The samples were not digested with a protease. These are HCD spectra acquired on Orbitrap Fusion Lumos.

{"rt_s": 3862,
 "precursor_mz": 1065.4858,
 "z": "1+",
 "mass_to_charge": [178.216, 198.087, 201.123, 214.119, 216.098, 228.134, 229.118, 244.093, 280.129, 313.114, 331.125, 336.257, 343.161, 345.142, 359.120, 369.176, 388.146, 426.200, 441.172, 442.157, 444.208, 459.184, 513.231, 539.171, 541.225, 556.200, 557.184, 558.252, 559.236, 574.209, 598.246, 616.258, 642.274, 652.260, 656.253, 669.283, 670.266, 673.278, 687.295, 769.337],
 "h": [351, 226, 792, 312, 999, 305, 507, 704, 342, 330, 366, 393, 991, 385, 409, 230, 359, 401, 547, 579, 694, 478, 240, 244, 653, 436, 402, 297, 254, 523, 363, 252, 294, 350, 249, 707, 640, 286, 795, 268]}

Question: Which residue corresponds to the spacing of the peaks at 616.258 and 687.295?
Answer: Here the gap is 71.037, a match for alanine (A) with its residue mass of 71.037.

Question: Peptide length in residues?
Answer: 10 residues.

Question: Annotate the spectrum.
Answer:
y2	280.129
b2	229.118
b3	343.161
b4	444.208
b5	559.236
b6	616.258
b7	687.295
b5-H2O	541.225
b6-H2O	598.246
b7-H2O	669.283
b7-NH3	670.266
b8-NH3	769.337
a2	201.123
internal NT-H2O	198.087
internal VN	214.119
internal NT	216.098
internal IN	228.134
internal DGA	244.093
internal NTD-H2O	313.114
internal NTD	331.125
internal TDGA	345.142
internal NTDG	388.146

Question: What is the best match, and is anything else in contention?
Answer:
* DINTDGAVNF [99%]